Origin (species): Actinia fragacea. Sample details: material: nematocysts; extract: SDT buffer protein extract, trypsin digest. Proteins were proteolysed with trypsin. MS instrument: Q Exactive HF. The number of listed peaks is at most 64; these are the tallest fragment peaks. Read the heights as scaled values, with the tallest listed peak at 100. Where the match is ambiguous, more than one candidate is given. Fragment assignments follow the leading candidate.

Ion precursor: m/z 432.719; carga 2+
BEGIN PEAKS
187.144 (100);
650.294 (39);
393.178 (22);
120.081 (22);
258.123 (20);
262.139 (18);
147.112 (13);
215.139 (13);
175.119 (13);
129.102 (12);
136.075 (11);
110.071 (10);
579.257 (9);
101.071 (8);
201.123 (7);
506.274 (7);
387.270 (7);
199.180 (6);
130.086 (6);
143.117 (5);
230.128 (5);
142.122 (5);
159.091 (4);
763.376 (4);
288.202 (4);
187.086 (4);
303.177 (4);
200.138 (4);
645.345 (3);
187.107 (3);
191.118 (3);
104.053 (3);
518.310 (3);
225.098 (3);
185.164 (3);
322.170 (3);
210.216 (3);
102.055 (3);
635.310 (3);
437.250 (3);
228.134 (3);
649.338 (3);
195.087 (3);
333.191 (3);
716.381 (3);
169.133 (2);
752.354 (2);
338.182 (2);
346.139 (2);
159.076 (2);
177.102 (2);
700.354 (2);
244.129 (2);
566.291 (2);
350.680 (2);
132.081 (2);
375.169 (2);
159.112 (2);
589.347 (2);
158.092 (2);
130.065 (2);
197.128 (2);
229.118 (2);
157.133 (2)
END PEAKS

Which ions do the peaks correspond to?
y1 +K at 147.112, y2 +D at 262.139, y3 +M at 393.178, y4 +W at 579.257, y5 +A at 650.294, y6 +I at 763.376, b2 +TI at 215.139, y1-H2O at 129.102, y1-NH3 at 130.086, y2-H2O at 244.129, y3-H2O at 375.169, b2-H2O at 197.128, a2 at 187.144, internal AW-CO at 230.128, internal AW at 258.123, immonium M at 104.053, immonium W at 159.091

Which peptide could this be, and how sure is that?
{"TIAWMDK": 0.99}